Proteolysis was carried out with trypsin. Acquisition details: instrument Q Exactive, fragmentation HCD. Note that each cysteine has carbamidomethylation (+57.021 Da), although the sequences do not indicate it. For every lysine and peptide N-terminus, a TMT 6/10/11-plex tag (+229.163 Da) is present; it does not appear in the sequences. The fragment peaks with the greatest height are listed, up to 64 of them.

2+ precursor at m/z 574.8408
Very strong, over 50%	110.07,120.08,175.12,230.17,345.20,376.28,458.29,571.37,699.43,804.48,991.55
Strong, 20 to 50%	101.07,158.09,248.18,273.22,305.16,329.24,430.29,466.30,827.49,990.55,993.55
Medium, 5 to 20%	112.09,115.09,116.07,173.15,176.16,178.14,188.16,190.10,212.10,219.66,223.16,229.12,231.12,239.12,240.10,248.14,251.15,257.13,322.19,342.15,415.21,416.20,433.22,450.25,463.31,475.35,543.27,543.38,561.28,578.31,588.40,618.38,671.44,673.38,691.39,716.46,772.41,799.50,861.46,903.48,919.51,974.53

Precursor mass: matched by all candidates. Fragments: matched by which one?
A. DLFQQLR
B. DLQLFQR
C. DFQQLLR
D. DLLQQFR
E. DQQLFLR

Choice D, DLLQQFR. How many b and y ions match? 6 for A, 7 for B, 4 for C, 11 for D and 4 for E.

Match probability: 0.99
Labelled peaks: {"b2": 458.29, "b3": 571.37, "intact tag": 230.17, "b1": 345.20, "y6": 804.48, "Imm-F": 120.08, "y1": 175.12, "b4": 699.43, "y1-NH3": 158.09, "Imm-Q": 101.07, "a2": 430.29, "b5": 827.49, "y2-NH3": 305.16, "y5": 691.39, "Imm-R-NH3": 112.09, "y3": 450.25, "a3": 543.38, "int. QQ": 257.13, "a4": 671.44, "y3-NH3": 433.22, "y2": 322.19, "a5": 799.50, "y4": 578.31, "y4-NH3": 561.28}